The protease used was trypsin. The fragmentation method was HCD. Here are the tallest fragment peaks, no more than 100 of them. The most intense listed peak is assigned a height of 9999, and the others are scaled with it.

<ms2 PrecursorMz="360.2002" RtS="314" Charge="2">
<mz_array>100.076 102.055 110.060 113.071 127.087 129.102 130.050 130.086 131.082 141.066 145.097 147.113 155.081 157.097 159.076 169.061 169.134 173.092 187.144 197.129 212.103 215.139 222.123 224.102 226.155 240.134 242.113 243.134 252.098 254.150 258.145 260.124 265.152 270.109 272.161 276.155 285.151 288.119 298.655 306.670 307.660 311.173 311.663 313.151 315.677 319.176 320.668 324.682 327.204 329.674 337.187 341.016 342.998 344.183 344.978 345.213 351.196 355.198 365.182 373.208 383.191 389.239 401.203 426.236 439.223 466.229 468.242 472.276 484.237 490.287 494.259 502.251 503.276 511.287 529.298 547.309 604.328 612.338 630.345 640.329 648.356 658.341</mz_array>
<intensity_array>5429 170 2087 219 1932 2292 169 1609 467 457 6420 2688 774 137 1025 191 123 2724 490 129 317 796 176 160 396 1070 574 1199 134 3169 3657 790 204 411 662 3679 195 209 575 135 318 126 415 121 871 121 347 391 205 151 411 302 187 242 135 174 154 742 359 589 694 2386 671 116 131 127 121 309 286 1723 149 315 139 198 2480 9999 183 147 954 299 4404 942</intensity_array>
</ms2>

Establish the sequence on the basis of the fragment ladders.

Precursor (2+) at m/z 360.2002: neutral mass 718.386 Da.

The y ions, taken from the C-terminus, build up from water plus a proton (19.018):
y1 147.113: +128.095 = K
y2 276.155: +129.042 = E
y3 389.239: +113.084 = L/I
y4 490.287: +101.048 = T
y5 547.309: +57.022 = G
y6 648.356: +101.047 = T
Last y ion to MH+: 71.04 = A

Spectrum assigned to ATGTLEK (calc. 718.386 Da). Caveat: nothing in these steps tells L from I.

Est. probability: 0.99
Explained peaks:
102.055  imm E
129.102  y1-H2O
130.086  y1-NH3
131.082  int(TG-CO)
141.066  int(TG-H2O)
145.097  a2
147.113  y1
155.081  b2-H2O
159.076  int(TG)
173.092  b2
187.144  int(TL-CO)
197.129  int(TL-H2O)
212.103  b3-H2O
215.139  int(TL)
242.113  int(TGT-H2O)
243.134  int(LE)
254.150  int(GTL-H2O)
258.145  y2-H2O
260.124  int(TGT)
265.152  y5-H2O^2
272.161  int(GTL)
276.155  y2
313.151  b4-H2O
315.677  y6-H2O^2
324.682  y6^2
344.183  int(TLE)
351.196  parent-H2O^2
373.208  int(TGTL)
389.239  y3
401.203  int(GTLE)
426.236  b5-H2O
472.276  y4-H2O
490.287  y4
529.298  y5-H2O
547.309  y5
630.345  y6-H2O
648.356  y6